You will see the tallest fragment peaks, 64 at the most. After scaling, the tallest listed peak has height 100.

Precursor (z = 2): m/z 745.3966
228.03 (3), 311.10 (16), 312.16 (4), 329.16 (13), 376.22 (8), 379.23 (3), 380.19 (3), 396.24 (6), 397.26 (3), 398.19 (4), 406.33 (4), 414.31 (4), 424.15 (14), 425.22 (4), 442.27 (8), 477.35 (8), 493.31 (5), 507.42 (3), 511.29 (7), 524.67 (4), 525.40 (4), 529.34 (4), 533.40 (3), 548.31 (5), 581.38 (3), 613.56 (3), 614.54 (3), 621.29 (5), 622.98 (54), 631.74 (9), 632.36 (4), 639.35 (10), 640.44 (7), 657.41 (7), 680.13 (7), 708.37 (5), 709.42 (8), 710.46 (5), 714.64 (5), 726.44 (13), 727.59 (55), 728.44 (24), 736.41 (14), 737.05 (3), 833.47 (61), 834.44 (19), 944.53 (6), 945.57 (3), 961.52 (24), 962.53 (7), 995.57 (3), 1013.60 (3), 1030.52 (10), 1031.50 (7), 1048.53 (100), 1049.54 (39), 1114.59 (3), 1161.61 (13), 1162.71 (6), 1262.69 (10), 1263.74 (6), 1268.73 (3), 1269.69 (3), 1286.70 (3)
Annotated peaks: 376.22 y4; 477.35 y5 +T; 548.31 y6 +A; 833.47 y9 +SPT; 961.52 y10 +Q; 1048.53 y11 +S; 1161.61 y12 +I; 581.38 y12(2+); 1262.69 y13 +T; 631.74 y13(2+); 228.03 b2 +IN; 329.16 b3 +T; 442.27 b4 +I; 529.34 b5 +S; 657.41 b6 +Q; 1013.60 b10; 1114.59 b11 +T; 1286.70 b13 +TA; 944.53 y10-NH3; 1030.52 y11-H2O; 622.98 y13-H2O(2+); 311.10 b3-H2O; 424.15 b4-H2O; 511.29 b5-H2O; 639.35 b6-H2O; 726.44 b7-H2O; 995.57 b10-H2O; 1268.73 b13-H2O; 1269.69 b13-NH3; 414.31 a4; 736.41 precursor-H2O(2+); 834.44 y9 iso1; 945.57 y10-NH3 iso1; 962.53 y10 iso1; 1049.54 y11 iso1; 1162.71 y12 iso1; 1263.74 y13 iso1
Proposed peptide: INTISQSPTATTAGK
Estimated confidence: 99%
Elemental formula: C62H108N18O24; Cleavages seen: 9 of 14; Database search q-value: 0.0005

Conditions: Proteins were subjected to digestion with trypsin. Tandem mass spectra were obtained on LTQ Orbitrap Velos by means of CID fragmentation. Fragment tolerance: 0.5 m/z.